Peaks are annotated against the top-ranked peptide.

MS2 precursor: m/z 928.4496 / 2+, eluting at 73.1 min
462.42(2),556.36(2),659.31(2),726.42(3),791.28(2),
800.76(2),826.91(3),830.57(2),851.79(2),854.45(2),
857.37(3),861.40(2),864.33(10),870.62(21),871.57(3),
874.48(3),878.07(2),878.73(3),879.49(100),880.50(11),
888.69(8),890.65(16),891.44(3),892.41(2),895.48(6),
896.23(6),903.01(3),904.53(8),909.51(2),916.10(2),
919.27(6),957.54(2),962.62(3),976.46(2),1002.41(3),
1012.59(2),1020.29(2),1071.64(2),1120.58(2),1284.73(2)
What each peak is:
mz,ion
462.42,y4
904.53,y8
1071.64,y9 +S(+79.97)
659.31,y6-H2O
1284.73,y12-H3PO4
854.45,b6-H3PO4
879.49,parent-H3PO4²⁺
Rank 1: (+229.16)-LMHSSS(+79.97)LNNTSISR [50%] or (+229.16)-LMHS(+79.97)SSLNNTSISR [20%] or (+229.16)-LMHSS(+79.97)SLNNTSISR [15%] or another sequence or form [15%]
These differ only in where the modification sits.
Protein match: Phosphodiesterase (Pde4b, B1AWC9); Taxon: Mus musculus; Precursor neutral mass: 1854.885 Da

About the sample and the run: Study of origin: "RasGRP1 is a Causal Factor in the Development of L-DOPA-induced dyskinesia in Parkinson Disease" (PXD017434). The analysed material came from Mus musculus. The study asks how striatal RasGRP1 contributes to L-DOPA-induced dyskinesia in a 6-hydroxydopamine lesioned mouse model of Parkinson disease. Striatum from wild type and RasGRP1 knockout mice treated with L-DOPA was analysed by TMT-labelled phosphoproteomics, with both genotypes multiplexed in each plex. Sample details: material: striatum; treatment: L-DOPA; extract: phosphopeptide enrichment (Fe-NTA). Protein cleavage by trypsin. Fragmentation was carried out by CID, with Orbitrap Fusion as the instrument. The fragment scans are low resolution (about ±0.5 m/z).